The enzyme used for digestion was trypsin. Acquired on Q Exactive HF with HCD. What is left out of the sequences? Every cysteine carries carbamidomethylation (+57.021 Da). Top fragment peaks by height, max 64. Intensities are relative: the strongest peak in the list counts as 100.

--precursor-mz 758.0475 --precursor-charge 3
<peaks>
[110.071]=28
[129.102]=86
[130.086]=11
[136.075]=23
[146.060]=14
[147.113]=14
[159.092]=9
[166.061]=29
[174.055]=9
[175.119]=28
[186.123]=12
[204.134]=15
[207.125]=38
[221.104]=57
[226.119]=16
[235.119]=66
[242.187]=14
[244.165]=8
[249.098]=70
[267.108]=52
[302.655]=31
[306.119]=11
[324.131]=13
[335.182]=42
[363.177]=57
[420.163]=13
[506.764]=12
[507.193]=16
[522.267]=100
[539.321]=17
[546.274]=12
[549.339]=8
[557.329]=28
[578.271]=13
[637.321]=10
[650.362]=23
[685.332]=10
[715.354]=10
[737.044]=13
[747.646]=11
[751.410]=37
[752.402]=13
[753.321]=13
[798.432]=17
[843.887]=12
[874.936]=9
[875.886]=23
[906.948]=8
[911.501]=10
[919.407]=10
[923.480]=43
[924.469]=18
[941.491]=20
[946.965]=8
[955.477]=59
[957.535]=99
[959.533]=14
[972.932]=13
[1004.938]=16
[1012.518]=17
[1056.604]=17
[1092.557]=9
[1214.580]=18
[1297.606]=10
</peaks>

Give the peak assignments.
175.119,y1
522.267,y4
650.362,y5
751.410,y6
941.491,y7
1012.518,y8
506.764,y8^2+
1214.580,y10
906.948,y15^2+
955.477,y16^2+
715.354,y18^3+
226.119,b3
363.177,b4
798.432,b8
911.501,b9
923.480,y7-H2O
946.965,y16-NH3^2+
335.182,a4
549.339,int. PPQLL
110.071,imm(H)
136.075,imm(Y)
159.092,imm(W)

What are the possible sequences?
GAPHPPQLLM[Oxidation]SDAW[Trp->Kynurenin]TKPYSR (highly likely)